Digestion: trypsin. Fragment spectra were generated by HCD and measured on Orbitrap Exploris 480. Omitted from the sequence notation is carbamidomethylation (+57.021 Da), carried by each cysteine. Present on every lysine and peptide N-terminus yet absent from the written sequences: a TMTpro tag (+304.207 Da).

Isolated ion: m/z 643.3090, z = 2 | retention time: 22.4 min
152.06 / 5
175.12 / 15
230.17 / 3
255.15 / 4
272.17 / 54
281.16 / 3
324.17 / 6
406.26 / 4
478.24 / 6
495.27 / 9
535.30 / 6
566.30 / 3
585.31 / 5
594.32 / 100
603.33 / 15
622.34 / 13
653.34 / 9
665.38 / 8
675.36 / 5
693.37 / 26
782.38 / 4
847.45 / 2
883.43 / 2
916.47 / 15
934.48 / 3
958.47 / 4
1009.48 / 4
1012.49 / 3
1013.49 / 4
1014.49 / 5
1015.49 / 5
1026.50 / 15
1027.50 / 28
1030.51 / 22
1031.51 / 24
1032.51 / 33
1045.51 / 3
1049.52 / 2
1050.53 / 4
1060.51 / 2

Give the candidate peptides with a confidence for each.
1. TESAPGS[Phospho]PR 99%

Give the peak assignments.
175.12: y1; 255.15: y2-NH3; 272.17: y2; 406.26: b1; 495.27: y5-H3PO4; 535.30: b2; 566.30: y6-H3PO4; 594.32: prec-H3PO4^2; 622.34: b3; 653.34: y7-H3PO4; 665.38: a4; 675.36: b4-H2O; 693.37: b4; 782.38: y8-H3PO4; 847.45: b6; 916.47: b7-H3PO4

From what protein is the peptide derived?
La-related protein 1 (LARP1, Q6PKG0), residues 515 to 523.

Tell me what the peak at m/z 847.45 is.
For m/z 847.45, the assignment is b6: the first 6 residues (TESAPG), charge 1+.